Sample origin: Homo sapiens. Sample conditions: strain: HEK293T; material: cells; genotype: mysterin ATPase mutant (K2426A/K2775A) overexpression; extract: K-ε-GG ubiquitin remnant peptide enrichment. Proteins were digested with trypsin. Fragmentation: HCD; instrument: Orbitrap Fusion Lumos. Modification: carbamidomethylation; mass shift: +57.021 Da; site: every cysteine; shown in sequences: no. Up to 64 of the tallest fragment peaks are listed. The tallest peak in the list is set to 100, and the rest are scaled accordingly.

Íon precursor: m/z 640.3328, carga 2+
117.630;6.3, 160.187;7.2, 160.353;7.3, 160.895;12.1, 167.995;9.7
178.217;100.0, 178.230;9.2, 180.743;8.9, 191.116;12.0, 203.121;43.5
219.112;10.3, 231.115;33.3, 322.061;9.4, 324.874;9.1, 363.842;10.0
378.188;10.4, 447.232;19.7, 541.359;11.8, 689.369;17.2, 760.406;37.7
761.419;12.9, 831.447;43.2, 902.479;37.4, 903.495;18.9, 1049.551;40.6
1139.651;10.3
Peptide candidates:
  MVFAAAK[GG]ASNR, probability 0.99
PTMs: a diglycine remnant of ubiquitin on K7
Formula: C54H90N18O16S
Monoisotopic mass: 1278.6503 Da
Precursor mass error: +0.6 ppm
Share of listed intensity explained: 56%
From protein: E3 ubiquitin-protein ligase RNF213 (RNF213, Q63HN8)
Taxon: Homo sapiens
Precursor neutral mass: 1278.651 Da
Residues the ladder does not order: M1-V2, A8-R11
Fragment annotation: 447.232 (y(4)), 689.369 (y(5)), 760.406 (y(6)), 831.447 (y(7)), 902.479 (y(8)), 1049.551 (y(9)), 231.115 (b(2)), 378.188 (b(3)), 203.121 (a(2)), 191.116 (internal-FA-28), 219.112 (internal-FA)